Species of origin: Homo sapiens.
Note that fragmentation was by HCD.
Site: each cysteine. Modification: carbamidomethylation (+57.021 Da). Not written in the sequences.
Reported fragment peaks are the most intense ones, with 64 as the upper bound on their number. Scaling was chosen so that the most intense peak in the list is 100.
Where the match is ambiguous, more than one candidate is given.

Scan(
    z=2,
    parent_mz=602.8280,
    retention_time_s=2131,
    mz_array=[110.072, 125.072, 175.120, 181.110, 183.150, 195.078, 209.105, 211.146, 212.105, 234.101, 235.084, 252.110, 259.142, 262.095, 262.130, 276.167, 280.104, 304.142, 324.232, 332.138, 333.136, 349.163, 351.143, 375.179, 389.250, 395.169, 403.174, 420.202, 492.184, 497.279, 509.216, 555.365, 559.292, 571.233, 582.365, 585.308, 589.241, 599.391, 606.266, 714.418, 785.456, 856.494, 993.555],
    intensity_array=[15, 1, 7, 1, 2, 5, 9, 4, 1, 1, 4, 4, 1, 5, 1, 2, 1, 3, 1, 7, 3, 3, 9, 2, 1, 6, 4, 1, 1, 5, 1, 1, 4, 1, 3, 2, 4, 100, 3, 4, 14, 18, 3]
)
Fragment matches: 175.120 [y1 +R]; 276.167 [y2 +T]; 389.250 [y3 +I]; 599.391 [y5 +PI]; 714.418 [y6 +D]; 785.456 [y7 +A]; 856.494 [y8 +A]; 993.555 [y9 +H]; 497.279 [y9 2+]; 212.105 [b2 +PN]; 349.163 [b3 +H]; 420.202 [b4 +A]; 606.266 [b6 +AD]; 259.142 [y2-NH3]; 582.365 [y5-NH3]; 195.078 [b2-NH3]; 332.138 [b3-NH3]; 403.174 [b4-NH3]; 589.241 [b6-NH3]; 181.110 [int. HA-CO]; 183.150 [int. PI-CO]; 209.105 [int. HA]; 211.146 [int. PI]; 252.110 [int. NH]; 324.232 [int. PII]; 395.169 [int. HAAD]; 110.072 [imm. H]
Likeliest peptide: PNHAADPIITR
Match confidence: 0.99
Mods: none
Molecular formula: C52H85N17O16
Calculated mass: 1203.6360 Da
Precursor mass error: +4.5 ppm
Explained intensity: 85%
Taxon: Homo sapiens
Residues the ladder does not order: P1-N2, P7-I8